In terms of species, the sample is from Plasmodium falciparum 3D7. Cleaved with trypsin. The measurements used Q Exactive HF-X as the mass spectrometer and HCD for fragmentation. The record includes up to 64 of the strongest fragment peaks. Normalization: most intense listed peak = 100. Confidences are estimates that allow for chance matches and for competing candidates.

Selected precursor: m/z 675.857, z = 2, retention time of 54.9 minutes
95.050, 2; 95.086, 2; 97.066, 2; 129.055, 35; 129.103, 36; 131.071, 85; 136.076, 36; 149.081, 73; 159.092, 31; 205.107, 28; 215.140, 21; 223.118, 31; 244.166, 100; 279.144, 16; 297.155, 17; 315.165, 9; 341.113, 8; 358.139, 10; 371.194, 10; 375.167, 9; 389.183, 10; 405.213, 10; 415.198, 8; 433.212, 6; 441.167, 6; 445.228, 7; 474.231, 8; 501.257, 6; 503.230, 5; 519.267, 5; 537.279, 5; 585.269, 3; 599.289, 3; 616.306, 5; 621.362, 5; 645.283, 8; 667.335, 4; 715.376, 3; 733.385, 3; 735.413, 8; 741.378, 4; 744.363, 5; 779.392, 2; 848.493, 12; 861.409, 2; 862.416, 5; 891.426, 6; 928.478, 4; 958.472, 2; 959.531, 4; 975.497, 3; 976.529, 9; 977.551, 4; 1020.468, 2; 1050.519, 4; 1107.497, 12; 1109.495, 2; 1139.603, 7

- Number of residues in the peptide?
  Residues: 11.

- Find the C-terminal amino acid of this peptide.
  That is lysine (K).

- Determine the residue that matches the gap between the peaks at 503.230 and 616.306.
  gap=113.076; residue=leucine or isoleucine (L/I); residue mass=113.084

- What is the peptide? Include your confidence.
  {"NPYQLNYTIPK": 0.99}

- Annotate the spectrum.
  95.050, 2 unknown; 95.086, 2 unknown; 97.066, 2 unknown; 129.055, 35 unknown; 129.103, 36 y1-H2O; 131.071, 85 unknown; 136.076, 36 imm Y; 149.081, 73 unknown; 159.092, 31 unknown; 205.107, 28 unknown; 215.140, 21 unknown; 223.118, 31 unknown; 244.166, 100 y2; 279.144, 16 unknown; 297.155, 17 unknown; 315.165, 9 unknown; 341.113, 8 unknown; 358.139, 10 b3-NH3; 371.194, 10 unknown; 375.167, 9 b3; 389.183, 10 internal-PYQ; 405.213, 10 internal-YQL; 415.198, 8 unknown; 433.212, 6 unknown; 441.167, 6 unknown; 445.228, 7 unknown; 474.231, 8 unknown; 501.257, 6 unknown; 503.230, 5 b4; 519.267, 5 unknown; 537.279, 5 unknown; 585.269, 3 unknown; 599.289, 3 b5-NH3; 616.306, 5 b5; 621.362, 5 y5; 645.283, 8 unknown; 667.335, 4 precursor-NH3++; 715.376, 3 unknown; 733.385, 3 unknown; 735.413, 8 y6; 741.378, 4 unknown; 744.363, 5 unknown; 779.392, 2 unknown; 848.493, 12 y7; 861.409, 2 unknown; 862.416, 5 unknown; 891.426, 6 unknown; 928.478, 4 unknown; 958.472, 2 unknown; 959.531, 4 y8-NH3; 975.497, 3 unknown; 976.529, 9 y8; 977.551, 4 unknown; 1020.468, 2 unknown; 1050.519, 4 unknown; 1107.497, 12 unknown; 1109.495, 2 unknown; 1139.603, 7 y9

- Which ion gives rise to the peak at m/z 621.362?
  m/z 621.362 is y5: the last 5 residues (YTIPK), charge 1+.